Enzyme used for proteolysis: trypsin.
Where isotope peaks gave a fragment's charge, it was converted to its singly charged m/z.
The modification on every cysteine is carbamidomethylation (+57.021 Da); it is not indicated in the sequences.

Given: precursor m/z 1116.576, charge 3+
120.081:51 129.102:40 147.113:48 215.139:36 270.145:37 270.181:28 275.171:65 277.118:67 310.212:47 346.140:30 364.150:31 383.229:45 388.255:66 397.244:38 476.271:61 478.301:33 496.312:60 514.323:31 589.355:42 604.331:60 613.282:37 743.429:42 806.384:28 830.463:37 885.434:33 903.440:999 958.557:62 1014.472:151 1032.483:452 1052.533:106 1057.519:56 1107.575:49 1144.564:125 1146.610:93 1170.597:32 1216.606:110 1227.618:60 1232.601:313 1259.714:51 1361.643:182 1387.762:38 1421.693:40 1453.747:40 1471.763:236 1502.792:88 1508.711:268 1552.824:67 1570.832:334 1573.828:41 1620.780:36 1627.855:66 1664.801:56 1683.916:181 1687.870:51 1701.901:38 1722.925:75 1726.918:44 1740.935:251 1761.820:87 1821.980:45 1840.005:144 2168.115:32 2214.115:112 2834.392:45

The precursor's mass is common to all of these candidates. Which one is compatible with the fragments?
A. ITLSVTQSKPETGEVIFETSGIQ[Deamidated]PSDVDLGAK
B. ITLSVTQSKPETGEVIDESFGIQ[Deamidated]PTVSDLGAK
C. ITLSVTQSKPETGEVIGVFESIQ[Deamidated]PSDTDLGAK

C. How many b and y ions does each candidate match? 13 for A, 13 for B and 22 for C.

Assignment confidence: 0.99
Labelled peaks: 147.113 (y1) | 275.171 (y3) | 388.255 (y4) | 604.331 (y6) | 806.384 (y8) | 903.440 (y9) | 1032.483 (y10) | 1232.601 (y12) | 1361.643 (y13) | 1508.711 (y14) | 1664.801 (y16) | 2834.392 (y27) | 215.139 (b2) | 514.323 (b5) | 743.429 (b7) | 830.463 (b8) | 958.557 (b9) | 1471.763 (b14) | 1570.832 (b15) | 1683.916 (b16) | 1740.935 (b17) | 1840.005 (b18) | 129.102 (y1-H2O) | 885.434 (y9-H2O) | 1014.472 (y10-H2O) | 310.212 (b3-H2O) | 397.244 (b4-H2O) | 496.312 (b5-H2O) | 1453.747 (b14-H2O) | 1552.824 (b15-H2O) | 1722.925 (b17-H2O) | 1821.980 (b18-H2O) | 270.181 (internal VIG) | 277.118 (internal FE) | 346.140 (internal FES-H2O) | 364.150 (internal FES) | 613.282 (internal PETGEV) | 120.081 (Imm-F)